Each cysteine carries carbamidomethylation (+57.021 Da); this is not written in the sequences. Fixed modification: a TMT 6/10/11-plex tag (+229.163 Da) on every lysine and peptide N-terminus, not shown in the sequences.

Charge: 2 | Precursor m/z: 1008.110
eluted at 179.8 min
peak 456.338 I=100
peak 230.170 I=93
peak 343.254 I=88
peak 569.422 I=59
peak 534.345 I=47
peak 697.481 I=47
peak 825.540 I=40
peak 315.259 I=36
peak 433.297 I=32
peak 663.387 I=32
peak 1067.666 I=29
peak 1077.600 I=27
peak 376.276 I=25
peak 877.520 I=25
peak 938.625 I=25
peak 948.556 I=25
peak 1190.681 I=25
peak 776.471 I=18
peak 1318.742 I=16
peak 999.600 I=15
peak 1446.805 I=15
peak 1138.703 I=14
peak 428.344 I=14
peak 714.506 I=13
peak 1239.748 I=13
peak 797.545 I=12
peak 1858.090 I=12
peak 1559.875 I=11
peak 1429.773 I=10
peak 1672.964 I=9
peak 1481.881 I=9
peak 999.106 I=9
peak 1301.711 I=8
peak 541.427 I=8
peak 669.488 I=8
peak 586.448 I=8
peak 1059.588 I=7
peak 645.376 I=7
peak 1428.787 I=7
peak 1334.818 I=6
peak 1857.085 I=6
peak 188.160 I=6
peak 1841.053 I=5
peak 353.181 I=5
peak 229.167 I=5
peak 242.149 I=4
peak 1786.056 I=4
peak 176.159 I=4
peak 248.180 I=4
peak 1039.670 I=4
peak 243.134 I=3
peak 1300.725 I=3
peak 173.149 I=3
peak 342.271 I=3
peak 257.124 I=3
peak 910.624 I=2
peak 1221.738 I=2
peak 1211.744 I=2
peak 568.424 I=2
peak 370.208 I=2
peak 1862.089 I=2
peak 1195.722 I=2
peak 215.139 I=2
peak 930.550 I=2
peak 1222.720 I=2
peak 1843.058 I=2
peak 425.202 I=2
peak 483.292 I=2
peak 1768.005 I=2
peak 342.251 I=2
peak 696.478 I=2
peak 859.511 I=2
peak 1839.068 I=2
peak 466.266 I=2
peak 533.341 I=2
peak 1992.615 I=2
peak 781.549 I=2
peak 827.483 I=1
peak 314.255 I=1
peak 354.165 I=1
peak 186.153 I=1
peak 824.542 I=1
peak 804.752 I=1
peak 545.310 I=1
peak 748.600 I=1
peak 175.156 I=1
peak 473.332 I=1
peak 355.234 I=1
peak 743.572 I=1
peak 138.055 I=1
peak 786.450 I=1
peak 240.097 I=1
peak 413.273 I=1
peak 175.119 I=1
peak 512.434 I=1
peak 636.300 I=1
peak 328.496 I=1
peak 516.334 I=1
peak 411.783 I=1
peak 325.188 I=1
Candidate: LLLQQLEATLETGK
Chance of being right: 99%
PTMs: only the fixed ones; Elemental formula: C85[13C]8H161N19[15N]2O27; Calculated mass: 2014.2080 Da; Intensity explained: 89%; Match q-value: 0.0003; Precursor neutral mass: 2014.205 Da
Annotation: internal TL at 215.139 | whole tag at 230.170 | internal LQ at 242.149 | internal LE at 243.134 | internal QQ at 257.124 | a(1) at 315.259 | b(1) at 343.254 | internal LLQ at 355.234 | internal LQQ at 370.208 | y(1) at 376.276 | a(2) at 428.344 | y(2) at 433.297 | b(2) at 456.338 | y(7)-17^2 at 466.266 | internal LLQQ at 483.292 | y(3)-18 at 516.334 | y(3) at 534.345 | a(3) at 541.427 | b(3) at 569.422 | y(4)-18 at 645.376 | y(4) at 663.387 | a(4) at 669.488 | b(4) at 697.481 | y(5) at 776.471 | a(5) at 797.545 | b(5) at 825.540 | y(6)-18 at 859.511 | y(6) at 877.520 | a(6) at 910.624 | y(7)-18 at 930.550 | b(6) at 938.625 | y(7) at 948.556 | parent-18^2 at 999.106 | parent-17^2 at 999.600 | a(7) at 1039.670 | y(8)-18 at 1059.588 | b(7) at 1067.666 | y(8) at 1077.600 | b(8) at 1138.703 | y(9) at 1190.681 | b(9)-18 at 1221.738 | b(9)-17 at 1222.720 | b(9) at 1239.748 | y(10)-18 at 1300.725 | y(10)-17 at 1301.711 | y(10) at 1318.742 | b(10)-18 at 1334.818 | y(11)-18 at 1428.787 | y(11)-17 at 1429.773 | y(11) at 1446.805 | b(11) at 1481.881 | y(12) at 1559.875 | y(13) at 1672.964

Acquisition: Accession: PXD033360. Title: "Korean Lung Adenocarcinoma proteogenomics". Derived from Homo sapiens. Proteins were subjected to digestion with trypsin. The instrument was Q Exactive, and the fragmentation method was HCD.